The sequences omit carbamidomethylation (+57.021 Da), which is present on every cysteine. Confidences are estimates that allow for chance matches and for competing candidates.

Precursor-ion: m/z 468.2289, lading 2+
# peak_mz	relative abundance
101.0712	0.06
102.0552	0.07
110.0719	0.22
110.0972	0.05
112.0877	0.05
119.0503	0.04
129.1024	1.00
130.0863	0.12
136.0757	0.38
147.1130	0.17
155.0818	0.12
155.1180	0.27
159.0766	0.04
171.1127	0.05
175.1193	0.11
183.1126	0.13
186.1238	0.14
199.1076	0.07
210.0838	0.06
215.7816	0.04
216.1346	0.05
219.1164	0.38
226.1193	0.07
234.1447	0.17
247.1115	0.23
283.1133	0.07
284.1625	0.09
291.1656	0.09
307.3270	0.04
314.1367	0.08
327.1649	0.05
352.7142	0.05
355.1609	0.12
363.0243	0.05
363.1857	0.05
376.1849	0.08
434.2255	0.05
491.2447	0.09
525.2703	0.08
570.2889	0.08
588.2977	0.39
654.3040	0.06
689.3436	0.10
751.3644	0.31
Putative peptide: M[Oxidation]VTPGAESK [0.99]
Mods: oxidation on M1; Explained intensity: 57%; Backbone bonds with an ion: 7 of 8; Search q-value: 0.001; Neutral mass: 934.443 Da
Annotated peaks: y1+ 147.1130, y2+ 234.1447, y3+ 363.1857, y4+ 434.2255, y5+ 491.2447, y6+ 588.2977, y7+ 689.3436, b2+ 247.1115, y1-H2O+ 129.1024, y1-NH3+ 130.0863, y2-H2O+ 216.1346, y6-H2O+ 570.2889, b2-CH4SO+ 183.1126, b3-CH4SO+ 284.1625, a2+ 219.1164, internal PGA 226.1193, internal TPGA 327.1649, internal PGAE 355.1609, imm. E 102.0552

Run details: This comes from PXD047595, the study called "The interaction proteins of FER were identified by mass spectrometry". Sample organism: Arabidopsis thaliana. The digesting enzyme was trypsin. Note that the data were acquired on Q Exactive Plus with HCD fragmentation.